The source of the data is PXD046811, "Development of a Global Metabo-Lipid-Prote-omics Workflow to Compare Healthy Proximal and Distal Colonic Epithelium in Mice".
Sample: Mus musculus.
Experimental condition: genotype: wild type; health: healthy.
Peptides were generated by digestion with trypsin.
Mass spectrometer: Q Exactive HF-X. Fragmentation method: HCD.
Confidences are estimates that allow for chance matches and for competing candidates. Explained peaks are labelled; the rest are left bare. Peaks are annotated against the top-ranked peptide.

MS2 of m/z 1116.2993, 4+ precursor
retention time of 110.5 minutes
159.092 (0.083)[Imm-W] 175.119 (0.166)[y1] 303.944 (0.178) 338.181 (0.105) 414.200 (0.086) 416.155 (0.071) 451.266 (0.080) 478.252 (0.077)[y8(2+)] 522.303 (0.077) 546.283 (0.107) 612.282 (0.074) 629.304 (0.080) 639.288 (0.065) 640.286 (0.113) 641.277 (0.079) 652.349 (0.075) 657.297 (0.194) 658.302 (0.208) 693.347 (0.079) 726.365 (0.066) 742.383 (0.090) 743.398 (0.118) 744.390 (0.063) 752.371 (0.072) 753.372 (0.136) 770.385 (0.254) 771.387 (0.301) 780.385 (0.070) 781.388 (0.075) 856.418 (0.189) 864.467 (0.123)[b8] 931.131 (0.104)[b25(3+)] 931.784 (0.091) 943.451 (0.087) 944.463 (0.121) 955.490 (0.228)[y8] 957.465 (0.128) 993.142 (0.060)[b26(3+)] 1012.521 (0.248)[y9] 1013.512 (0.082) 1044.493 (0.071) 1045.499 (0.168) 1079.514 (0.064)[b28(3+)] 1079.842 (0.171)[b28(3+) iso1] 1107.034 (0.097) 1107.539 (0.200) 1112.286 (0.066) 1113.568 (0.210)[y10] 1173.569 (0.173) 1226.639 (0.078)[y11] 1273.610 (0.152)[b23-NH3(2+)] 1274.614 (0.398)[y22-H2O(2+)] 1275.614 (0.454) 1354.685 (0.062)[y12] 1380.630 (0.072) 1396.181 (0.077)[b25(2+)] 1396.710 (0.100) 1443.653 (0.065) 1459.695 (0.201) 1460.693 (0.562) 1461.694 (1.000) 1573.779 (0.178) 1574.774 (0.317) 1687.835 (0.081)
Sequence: ARGETVHLPC(cam)TFTLSPEDHGPLFIDWMQLTGPQNEVVNR
Confidence: 0.60
Precursor neutral mass: 4461.168 Da
Another precursor seems to contribute: GWGDQLIWTQTYEEALYR, 2+, precursor 1115.03. Ions: 338.181 -> y2; 416.155 -> b4; 451.266 -> y3; 522.303 -> y4; 657.297 -> b6; 770.385 -> b7; 780.385 -> y6; 943.451 -> y7; 1044.493 -> y8; 1459.695 -> y11